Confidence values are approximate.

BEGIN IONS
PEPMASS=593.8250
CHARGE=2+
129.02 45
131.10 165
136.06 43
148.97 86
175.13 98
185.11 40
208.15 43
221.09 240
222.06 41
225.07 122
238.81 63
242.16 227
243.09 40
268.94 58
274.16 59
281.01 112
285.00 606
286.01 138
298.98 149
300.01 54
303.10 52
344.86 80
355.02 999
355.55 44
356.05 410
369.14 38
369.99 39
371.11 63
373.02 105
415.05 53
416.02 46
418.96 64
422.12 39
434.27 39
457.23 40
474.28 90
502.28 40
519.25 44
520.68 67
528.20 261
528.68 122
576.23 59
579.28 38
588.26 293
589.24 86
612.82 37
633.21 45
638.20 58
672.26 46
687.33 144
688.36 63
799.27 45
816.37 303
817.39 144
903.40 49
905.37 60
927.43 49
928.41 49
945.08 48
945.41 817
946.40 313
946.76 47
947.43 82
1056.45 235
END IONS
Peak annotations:
  175.13 y1 +R
  274.16 y2 +V
  474.28 y4 +TV
  588.26 y5 +N
  687.33 y6 +V
  816.37 y7 +E
  945.41 y8 +E
  242.16 b2 +LQ
  371.11 b3 +E
  355.02 y3-H2O
  457.23 y4-NH3
  799.27 y7-NH3
  927.43 y8-H2O
  928.41 y8-NH3
  1056.45 y9-NH3
  528.20 y9-H2O(2+)
  225.07 b2-NH3
  589.24 y5 13C
  688.36 y6 13C
  817.39 y7 13C
  946.40 y8 13C
Hits:
#1 LQEEVNTVVR	0.99
Modifications: none
Molecular formula: C50H87N15O18
Calculated monoisotopic mass: 1185.6354 Da
Intensity explained: 54%
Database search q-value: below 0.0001
Organism: Trichodesmium erythraeum

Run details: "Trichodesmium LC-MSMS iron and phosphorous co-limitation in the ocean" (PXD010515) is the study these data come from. Derived from Trichodesmium erythraeum IMS101. Recorded for this sample: strain: IMS101. Digestion enzyme: trypsin. MS/MS acquired on Orbitrap Fusion. Fragment m/z values are accurate only to about 0.5.